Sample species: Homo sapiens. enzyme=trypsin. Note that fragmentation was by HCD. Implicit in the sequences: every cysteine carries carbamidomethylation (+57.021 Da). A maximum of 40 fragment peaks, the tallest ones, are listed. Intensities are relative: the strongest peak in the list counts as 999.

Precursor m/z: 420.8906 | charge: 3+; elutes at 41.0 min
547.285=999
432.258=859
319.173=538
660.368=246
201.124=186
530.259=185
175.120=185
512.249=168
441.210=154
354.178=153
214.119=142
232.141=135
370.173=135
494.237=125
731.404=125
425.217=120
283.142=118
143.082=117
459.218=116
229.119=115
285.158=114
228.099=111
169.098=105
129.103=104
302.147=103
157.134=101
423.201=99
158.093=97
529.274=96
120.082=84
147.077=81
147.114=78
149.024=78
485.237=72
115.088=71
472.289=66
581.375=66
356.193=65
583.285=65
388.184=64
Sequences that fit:
1) SSAAAAAALDLSGR 0.99
Elemental formula: C51H89N17O20 | Calculated monoisotopic mass: 1259.6470 Da | Intensity explained: 78% | From protein: Protein phosphatase 1 regulatory subunit 15A (PPP1R15A, O75807) | Organism: Homo sapiens | Observed mass: 1259.650 Da | Order not fixed by the main ion series: S1-A5
Matched peaks: 115.09: int(AA-CO) | 143.08: int(AA) | 147.08: a(2) | 158.09: y(1)-NH3 | 175.12: y(1) | 201.12: int(LS) | 214.12: int(AAA) | 228.10: b(3)-H2O | 229.12: int(LD) | 232.14: y(2) | 285.16: int(AAAA) | 302.15: y(3)-NH3 | 319.17: y(3) | 370.17: b(5)-H2O | 388.18: b(5) | 432.26: y(4) | 441.21: b(6)-H2O | 459.22: b(6) | 512.25: b(7)-H2O | 529.27: y(5)-H2O | 530.26: b(7) | 547.29: y(5) | 583.29: b(8)-H2O | 660.37: y(6) | 731.40: y(7)